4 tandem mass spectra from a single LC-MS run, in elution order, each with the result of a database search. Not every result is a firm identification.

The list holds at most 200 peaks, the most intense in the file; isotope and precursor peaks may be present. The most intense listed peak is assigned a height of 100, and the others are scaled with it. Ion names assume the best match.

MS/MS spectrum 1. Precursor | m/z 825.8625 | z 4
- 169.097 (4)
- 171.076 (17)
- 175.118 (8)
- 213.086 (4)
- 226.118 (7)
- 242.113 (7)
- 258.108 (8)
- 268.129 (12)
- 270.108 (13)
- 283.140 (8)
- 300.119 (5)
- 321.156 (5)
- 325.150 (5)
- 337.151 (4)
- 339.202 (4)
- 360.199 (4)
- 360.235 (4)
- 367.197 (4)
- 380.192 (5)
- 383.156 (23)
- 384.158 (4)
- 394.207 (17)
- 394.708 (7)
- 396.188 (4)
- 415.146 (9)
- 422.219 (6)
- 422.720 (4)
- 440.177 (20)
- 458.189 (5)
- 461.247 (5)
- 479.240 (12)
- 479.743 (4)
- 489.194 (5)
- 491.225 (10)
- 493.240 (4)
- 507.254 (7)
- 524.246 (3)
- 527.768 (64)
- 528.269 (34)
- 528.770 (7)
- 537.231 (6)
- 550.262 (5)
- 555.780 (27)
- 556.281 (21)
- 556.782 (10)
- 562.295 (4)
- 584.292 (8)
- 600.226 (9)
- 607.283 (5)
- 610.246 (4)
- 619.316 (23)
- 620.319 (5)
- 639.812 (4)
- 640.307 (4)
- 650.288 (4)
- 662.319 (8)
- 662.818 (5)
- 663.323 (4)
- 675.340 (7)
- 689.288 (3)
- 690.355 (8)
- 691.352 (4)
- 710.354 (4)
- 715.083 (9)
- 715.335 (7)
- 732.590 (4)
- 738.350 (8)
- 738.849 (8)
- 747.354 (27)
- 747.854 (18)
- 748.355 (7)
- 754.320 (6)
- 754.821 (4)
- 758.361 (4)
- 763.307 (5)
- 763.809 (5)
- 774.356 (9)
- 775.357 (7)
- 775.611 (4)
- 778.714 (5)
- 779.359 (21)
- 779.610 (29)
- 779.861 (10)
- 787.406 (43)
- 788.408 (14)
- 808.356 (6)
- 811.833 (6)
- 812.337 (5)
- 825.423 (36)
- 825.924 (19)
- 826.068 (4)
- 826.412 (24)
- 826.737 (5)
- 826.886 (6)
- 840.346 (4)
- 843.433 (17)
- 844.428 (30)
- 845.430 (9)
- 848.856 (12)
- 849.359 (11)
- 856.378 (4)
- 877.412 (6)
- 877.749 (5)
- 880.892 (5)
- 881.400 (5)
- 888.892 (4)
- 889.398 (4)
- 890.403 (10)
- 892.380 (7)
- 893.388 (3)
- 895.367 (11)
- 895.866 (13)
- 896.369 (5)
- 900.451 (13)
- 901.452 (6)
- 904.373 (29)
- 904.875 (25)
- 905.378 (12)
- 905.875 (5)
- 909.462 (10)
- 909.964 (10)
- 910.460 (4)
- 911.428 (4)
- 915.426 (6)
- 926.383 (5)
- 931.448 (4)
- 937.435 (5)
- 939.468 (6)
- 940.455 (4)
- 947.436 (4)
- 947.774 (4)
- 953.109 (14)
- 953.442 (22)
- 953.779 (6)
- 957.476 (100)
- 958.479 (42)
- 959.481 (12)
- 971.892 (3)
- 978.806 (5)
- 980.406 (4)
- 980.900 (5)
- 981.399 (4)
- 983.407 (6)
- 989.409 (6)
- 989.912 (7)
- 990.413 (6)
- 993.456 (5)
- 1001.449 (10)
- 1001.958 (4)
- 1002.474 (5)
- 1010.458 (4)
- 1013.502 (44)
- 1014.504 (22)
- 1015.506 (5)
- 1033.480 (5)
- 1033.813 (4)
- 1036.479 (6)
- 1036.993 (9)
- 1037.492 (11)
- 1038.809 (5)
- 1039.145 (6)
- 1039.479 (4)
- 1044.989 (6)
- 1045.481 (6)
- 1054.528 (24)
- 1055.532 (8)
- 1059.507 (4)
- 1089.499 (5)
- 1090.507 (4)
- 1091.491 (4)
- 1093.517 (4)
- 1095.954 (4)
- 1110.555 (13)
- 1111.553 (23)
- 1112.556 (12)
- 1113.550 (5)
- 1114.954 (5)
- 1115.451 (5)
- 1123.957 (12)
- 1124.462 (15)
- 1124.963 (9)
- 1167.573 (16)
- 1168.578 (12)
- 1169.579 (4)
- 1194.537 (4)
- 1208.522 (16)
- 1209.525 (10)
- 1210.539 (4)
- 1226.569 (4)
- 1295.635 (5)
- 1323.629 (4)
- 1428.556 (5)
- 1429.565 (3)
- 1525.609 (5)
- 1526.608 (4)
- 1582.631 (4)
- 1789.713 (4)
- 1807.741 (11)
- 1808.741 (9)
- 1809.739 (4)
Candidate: no peptide assigned

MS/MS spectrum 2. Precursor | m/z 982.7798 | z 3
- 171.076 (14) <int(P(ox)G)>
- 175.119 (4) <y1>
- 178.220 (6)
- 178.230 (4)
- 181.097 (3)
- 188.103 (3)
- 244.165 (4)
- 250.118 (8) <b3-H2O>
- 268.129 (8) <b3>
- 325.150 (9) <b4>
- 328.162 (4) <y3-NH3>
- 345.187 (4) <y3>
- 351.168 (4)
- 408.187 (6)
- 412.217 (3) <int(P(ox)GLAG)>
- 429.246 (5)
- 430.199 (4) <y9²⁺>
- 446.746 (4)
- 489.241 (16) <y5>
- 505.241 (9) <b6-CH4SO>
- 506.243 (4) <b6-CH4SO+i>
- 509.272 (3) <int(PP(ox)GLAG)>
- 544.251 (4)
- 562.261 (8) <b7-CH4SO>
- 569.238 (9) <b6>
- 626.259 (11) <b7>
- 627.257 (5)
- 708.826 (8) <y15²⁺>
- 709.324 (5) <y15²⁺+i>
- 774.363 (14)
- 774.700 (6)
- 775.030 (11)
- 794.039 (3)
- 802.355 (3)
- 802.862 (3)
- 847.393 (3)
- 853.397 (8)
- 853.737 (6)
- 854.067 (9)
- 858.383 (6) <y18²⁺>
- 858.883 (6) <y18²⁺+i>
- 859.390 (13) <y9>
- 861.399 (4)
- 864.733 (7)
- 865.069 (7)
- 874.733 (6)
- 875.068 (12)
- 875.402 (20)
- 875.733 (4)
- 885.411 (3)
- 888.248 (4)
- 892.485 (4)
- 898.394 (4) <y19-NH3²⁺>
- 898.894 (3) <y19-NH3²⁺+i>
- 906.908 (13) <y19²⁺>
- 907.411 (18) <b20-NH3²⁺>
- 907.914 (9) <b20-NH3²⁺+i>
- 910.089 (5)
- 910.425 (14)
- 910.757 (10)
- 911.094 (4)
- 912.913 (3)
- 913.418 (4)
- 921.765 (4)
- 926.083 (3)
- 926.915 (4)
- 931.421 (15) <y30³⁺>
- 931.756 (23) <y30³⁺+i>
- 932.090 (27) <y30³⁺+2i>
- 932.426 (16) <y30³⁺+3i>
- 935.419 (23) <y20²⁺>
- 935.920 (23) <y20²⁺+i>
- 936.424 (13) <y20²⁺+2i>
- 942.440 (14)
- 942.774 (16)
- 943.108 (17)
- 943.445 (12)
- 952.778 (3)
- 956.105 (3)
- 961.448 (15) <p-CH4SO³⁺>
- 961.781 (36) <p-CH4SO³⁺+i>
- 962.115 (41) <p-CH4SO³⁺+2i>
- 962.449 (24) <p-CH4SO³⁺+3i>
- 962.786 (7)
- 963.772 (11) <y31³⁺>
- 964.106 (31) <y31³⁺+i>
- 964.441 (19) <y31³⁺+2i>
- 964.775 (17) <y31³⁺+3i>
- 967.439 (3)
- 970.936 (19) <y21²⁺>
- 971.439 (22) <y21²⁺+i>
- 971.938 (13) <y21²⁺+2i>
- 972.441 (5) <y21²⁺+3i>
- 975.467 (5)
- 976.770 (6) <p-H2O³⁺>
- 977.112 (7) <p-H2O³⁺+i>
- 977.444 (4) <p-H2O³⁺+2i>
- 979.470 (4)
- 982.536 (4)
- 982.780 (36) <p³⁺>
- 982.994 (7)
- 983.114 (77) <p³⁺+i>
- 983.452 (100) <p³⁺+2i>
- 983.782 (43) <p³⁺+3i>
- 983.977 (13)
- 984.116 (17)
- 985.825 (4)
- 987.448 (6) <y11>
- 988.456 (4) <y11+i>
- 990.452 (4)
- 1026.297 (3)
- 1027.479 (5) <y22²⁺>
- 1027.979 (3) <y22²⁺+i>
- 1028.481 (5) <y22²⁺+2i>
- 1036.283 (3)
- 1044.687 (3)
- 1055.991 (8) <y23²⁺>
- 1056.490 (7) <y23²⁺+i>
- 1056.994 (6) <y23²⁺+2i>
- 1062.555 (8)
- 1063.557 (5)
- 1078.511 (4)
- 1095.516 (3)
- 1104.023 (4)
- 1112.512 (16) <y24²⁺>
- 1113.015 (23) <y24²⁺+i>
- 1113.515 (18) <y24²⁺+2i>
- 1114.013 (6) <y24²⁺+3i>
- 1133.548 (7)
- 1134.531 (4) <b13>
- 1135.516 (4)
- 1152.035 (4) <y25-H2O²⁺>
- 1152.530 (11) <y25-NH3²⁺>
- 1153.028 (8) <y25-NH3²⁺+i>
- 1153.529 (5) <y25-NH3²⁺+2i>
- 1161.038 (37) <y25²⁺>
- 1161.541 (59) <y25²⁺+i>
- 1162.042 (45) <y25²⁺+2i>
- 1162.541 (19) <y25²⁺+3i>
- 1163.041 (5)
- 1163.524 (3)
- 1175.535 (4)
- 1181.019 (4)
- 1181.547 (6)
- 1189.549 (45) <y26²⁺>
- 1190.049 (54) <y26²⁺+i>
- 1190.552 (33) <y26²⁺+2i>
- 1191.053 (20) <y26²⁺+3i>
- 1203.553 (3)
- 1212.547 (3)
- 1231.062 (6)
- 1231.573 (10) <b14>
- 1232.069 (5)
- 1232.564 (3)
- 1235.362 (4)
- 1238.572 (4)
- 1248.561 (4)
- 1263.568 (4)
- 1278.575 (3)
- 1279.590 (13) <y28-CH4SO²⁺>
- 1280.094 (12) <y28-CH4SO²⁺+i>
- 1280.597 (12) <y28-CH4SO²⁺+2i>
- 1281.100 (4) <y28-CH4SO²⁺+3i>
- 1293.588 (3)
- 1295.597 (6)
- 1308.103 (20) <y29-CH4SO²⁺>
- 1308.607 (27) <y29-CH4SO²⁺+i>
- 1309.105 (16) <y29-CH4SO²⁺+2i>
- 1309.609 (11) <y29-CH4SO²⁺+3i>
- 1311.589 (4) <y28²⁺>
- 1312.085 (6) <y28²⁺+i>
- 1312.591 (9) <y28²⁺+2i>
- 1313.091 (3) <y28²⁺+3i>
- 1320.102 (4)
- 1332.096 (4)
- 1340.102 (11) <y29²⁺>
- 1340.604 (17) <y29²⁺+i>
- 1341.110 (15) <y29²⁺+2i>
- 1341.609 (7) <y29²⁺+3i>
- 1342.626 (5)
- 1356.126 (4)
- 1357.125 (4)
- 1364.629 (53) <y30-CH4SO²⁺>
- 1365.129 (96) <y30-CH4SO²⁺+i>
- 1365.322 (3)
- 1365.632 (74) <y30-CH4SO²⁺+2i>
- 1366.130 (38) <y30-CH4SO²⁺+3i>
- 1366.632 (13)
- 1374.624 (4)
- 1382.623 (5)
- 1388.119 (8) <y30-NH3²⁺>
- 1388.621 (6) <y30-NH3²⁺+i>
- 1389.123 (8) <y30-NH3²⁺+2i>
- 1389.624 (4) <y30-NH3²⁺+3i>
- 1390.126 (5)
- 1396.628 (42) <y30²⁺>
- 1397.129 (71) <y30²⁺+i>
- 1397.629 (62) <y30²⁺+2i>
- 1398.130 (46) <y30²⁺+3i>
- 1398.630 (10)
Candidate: GPP(ox)GPM(ox)GPP(ox)GLAGPP(ox)GESGREGAP(ox)GAEGSP(ox)GR
Certainty: 50%
Lower-ranked matches: GPP(ox)GP(ox)MGPP(ox)GLAGPP(ox)GESGREGAP(ox)GAEGSP(ox)GR, 25%

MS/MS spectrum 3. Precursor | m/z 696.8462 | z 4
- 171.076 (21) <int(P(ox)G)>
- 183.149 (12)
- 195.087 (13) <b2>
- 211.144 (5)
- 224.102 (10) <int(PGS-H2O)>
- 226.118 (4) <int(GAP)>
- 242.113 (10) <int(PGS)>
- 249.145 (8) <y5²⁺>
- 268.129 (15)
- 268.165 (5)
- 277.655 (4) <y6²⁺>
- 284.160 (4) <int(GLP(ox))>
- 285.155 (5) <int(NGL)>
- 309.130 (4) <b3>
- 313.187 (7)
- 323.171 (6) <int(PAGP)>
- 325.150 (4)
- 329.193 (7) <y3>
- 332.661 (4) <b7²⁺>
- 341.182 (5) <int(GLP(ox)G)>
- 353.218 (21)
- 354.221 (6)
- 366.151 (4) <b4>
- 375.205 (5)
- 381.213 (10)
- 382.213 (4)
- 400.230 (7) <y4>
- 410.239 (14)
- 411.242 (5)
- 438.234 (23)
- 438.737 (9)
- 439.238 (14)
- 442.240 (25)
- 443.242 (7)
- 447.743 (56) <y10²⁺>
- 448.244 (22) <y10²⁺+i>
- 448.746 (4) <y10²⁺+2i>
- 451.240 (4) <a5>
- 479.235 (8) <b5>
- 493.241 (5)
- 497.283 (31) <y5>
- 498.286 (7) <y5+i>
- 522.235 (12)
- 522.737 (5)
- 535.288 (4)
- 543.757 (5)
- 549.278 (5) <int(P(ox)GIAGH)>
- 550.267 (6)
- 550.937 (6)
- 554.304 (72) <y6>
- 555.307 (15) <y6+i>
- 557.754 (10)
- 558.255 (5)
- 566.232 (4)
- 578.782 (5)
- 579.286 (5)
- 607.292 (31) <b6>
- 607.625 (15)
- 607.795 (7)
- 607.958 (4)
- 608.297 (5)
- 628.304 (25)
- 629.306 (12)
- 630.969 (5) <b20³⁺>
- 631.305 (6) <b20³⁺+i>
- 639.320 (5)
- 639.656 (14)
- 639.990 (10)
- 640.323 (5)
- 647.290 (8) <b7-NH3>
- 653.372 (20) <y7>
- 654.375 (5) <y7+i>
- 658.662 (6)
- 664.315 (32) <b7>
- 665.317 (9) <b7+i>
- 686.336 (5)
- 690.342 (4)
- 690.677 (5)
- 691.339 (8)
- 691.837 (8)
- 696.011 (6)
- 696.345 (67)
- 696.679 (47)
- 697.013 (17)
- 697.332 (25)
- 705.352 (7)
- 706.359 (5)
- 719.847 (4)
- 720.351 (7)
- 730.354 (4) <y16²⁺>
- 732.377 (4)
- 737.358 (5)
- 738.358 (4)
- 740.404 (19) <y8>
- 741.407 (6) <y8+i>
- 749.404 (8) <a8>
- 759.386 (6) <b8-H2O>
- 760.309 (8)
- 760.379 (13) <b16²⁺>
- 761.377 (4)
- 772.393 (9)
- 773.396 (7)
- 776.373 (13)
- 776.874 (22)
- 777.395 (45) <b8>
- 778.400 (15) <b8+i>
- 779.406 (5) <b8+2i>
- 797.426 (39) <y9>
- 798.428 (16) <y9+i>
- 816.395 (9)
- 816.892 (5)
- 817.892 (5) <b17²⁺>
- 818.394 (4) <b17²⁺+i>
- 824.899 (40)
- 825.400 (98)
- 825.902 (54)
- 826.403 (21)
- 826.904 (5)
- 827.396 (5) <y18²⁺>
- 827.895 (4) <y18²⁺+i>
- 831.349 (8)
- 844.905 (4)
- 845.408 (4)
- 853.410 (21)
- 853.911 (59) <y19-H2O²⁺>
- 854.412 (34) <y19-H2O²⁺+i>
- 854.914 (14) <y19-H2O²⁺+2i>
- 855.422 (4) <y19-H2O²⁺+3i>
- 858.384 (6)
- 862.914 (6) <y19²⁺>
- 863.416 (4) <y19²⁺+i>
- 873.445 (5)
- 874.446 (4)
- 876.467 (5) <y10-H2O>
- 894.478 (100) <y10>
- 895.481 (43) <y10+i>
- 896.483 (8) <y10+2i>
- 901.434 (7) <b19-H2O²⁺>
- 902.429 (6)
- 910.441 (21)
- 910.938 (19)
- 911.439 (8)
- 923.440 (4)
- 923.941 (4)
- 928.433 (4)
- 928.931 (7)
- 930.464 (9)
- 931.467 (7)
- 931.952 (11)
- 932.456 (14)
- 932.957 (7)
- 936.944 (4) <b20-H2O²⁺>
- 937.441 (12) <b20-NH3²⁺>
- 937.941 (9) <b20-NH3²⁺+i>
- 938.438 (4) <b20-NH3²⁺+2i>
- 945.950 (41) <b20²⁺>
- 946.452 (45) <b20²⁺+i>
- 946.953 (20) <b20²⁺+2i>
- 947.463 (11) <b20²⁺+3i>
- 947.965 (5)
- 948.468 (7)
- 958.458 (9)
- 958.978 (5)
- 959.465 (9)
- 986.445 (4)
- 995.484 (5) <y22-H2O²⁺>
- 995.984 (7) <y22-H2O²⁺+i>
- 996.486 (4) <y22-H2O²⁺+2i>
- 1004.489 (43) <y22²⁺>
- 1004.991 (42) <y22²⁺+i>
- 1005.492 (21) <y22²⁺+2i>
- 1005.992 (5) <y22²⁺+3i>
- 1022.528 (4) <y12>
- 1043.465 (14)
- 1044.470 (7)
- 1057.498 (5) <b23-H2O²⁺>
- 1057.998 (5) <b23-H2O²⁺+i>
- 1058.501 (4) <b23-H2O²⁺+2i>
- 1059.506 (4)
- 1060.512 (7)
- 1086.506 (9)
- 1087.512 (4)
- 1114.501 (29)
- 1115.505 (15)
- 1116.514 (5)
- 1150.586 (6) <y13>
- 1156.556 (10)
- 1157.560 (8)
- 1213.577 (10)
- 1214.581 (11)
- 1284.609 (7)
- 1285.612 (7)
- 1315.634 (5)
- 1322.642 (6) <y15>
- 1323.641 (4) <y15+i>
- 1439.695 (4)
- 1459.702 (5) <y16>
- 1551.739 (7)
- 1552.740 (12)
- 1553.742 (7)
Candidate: GHNGLQGLP(ox)GIAGHHGDQGAPGSVGPAGPR
Certainty: 70%
Lower-ranked matches: none in contention

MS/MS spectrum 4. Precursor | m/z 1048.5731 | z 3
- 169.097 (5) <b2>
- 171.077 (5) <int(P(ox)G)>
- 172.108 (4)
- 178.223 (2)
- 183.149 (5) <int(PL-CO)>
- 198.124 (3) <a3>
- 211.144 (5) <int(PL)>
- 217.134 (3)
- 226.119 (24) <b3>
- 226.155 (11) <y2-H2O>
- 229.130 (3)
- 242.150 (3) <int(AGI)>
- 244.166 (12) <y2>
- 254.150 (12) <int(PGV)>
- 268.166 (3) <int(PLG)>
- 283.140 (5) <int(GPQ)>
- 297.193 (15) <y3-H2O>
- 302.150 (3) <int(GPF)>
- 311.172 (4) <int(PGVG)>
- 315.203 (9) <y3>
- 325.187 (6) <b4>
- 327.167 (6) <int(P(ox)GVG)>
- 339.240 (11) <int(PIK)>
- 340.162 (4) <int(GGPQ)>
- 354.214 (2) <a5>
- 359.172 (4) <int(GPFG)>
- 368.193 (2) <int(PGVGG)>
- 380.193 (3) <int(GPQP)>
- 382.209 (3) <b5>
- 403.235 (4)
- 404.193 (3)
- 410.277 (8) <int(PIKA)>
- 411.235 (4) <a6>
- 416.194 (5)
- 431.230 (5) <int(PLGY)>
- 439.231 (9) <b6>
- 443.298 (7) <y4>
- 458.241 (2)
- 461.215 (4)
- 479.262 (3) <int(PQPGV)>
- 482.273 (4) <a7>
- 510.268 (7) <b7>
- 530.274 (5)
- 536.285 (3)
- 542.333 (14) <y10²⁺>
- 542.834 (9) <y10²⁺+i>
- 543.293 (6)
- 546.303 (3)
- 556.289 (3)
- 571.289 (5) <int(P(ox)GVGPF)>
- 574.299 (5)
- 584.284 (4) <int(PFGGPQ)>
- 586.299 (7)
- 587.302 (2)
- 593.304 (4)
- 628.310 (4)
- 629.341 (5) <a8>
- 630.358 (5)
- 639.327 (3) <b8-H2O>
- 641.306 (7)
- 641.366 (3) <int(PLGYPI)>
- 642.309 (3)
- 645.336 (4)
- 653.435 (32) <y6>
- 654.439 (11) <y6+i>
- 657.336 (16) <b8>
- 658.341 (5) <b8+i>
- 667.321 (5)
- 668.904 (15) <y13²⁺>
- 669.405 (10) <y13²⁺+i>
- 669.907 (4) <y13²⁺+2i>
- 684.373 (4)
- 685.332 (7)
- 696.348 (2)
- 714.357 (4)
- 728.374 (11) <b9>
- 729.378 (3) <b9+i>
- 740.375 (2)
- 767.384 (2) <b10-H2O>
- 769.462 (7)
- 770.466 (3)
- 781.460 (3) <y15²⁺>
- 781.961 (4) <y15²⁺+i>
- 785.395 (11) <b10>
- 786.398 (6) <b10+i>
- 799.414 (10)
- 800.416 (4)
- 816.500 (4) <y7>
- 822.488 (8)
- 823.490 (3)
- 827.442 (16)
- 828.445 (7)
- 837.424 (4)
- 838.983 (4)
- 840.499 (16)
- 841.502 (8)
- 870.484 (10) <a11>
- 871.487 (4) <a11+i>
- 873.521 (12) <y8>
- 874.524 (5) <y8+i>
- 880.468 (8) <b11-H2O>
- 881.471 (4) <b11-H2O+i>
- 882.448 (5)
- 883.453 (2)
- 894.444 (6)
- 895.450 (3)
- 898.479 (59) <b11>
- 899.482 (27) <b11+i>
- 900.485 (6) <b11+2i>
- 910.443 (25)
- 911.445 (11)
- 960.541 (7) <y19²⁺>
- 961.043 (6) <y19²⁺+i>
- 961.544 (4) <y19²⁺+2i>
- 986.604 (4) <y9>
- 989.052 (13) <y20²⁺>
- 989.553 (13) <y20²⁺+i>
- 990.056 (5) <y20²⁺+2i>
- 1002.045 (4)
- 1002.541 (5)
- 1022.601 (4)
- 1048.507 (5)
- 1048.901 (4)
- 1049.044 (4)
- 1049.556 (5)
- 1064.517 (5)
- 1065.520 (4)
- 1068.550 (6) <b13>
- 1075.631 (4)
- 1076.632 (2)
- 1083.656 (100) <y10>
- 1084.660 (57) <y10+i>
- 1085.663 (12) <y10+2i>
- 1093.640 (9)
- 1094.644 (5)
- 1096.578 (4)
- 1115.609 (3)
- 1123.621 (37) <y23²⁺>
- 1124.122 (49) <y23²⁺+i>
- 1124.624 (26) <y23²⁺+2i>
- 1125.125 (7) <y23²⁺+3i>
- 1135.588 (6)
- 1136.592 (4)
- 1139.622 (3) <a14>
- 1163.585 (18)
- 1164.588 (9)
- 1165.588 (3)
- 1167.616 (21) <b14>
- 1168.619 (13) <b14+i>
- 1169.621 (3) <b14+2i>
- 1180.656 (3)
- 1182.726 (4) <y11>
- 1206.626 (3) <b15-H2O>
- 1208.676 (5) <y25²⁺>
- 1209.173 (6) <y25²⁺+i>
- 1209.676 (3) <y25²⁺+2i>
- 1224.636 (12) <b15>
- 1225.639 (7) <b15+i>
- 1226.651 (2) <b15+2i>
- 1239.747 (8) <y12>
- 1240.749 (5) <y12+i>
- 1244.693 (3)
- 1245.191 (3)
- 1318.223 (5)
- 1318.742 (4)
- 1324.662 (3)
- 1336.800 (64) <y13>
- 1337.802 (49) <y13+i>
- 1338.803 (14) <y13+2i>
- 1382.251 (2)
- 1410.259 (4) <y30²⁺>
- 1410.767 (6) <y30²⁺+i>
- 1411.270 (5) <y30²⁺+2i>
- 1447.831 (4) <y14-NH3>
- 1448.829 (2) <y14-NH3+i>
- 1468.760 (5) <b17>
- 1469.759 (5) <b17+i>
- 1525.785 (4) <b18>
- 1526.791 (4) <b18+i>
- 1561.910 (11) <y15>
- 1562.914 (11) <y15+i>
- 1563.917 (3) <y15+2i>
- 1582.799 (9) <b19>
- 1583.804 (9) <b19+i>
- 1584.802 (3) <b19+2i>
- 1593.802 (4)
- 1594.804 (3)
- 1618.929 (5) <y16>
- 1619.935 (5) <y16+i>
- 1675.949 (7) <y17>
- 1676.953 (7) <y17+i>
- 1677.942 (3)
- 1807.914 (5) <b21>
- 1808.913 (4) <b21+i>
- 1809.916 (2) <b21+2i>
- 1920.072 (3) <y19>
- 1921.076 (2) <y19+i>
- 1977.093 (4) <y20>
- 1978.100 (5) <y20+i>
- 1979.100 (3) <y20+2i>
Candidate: APGVGGAFAGIP(ox)GVGPFGGPQPGVPLGYPIKAPK
Certainty: 70%
Lower-ranked matches: none in contention

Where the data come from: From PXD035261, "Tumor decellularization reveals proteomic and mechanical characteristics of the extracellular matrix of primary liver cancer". This one is from Homo sapiens. Protein digestion was performed with trypsin. Instrument: Orbitrap Fusion Lumos, HCD.